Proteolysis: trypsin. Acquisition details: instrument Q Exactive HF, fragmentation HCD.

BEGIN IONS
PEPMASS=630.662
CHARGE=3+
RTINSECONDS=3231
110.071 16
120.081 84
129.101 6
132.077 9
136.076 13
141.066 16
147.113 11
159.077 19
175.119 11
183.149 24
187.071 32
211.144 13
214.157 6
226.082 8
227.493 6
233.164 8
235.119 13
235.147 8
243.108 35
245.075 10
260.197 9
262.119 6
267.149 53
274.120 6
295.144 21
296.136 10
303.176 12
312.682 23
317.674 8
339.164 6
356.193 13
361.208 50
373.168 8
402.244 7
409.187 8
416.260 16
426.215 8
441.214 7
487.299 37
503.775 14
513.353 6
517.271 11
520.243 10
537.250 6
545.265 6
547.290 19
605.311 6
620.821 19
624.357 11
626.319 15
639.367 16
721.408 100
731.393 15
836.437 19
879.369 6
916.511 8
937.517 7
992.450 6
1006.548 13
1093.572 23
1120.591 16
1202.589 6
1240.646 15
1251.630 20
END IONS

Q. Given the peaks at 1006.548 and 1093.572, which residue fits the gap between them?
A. The distance between the peaks is 87.024, which fits the residue mass of serine (S), 87.032.

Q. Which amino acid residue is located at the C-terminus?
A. Arginine (R)

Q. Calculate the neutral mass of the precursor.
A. 1888.964 Da, where the mass equals 3 times (m/z − 1.00728).

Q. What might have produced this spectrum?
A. FFNQLFSGLDPHALAGR - 99%

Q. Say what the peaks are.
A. y1 175.119; y3 303.176; y4 416.260; y5 487.299; y6 624.357; y6 2+ 312.682; y7 721.408; y7 2+ 361.208; y8 836.437; y10 1006.548; y10 2+ 503.775; y11 1093.572; y11 2+ 547.290; y12 1240.646; y12 2+ 620.821; b2 295.144; b3 409.187; b4 537.250; a2 267.149; int. PH 235.119; int. NQ 243.108; int. FN 262.119; int. NQL 356.193; H immonium 110.071; F immonium 120.081